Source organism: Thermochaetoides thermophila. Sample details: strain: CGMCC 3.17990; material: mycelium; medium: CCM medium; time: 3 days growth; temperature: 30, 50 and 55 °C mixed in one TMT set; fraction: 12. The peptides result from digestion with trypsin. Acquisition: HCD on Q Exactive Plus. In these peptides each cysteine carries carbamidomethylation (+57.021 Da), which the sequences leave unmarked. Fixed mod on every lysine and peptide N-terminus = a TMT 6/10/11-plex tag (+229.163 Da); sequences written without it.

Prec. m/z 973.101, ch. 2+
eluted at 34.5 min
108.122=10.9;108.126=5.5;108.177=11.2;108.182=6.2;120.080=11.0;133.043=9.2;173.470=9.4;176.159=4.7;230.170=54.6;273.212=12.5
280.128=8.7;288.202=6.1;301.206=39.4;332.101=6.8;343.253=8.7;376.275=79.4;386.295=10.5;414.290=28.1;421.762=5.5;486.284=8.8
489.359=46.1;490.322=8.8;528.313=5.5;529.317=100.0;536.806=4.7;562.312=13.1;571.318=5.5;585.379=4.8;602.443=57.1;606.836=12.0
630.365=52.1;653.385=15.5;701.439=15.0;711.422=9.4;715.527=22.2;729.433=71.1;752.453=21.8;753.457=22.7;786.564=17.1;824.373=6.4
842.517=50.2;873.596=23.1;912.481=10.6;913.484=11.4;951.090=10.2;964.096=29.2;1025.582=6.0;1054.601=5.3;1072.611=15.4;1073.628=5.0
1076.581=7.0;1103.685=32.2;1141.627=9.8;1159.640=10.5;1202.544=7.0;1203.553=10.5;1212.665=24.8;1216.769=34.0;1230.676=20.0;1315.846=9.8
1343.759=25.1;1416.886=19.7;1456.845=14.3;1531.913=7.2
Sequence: AIDTVIETSAILIK
Posterior probability: 99%
Alternative assignments: none
Modified residues: only the fixed ones
Elemental formula: C83[13C]8H159N17[15N]2O26
Monoisotopic mass: 1944.1913 Da
Matched intensity: 76%
Organism: Chaetomium thermophilum
Order not fixed by the main ion series: E7-T8
Ion assignments:
230.170 → intact tag
273.212 → a1
301.206 → b1
376.275 → y1
386.295 → a2
414.290 → b2
489.359 → y2
529.317 → b3
602.443 → y3
630.365 → b4
701.439 → a5
711.422 → b5-H2O
715.527 → y4
729.433 → b5
786.564 → y5
842.517 → b6
873.596 → y6
964.096 → precursor-H2O^2
1054.601 → b8-H2O
1072.611 → b8
1103.685 → y8
1141.627 → b9-H2O
1159.640 → b9
1212.665 → b10-H2O
1216.769 → y9
1230.676 → b10
1315.846 → y10
1343.759 → b11
1416.886 → y11
1456.845 → b12
1531.913 → y12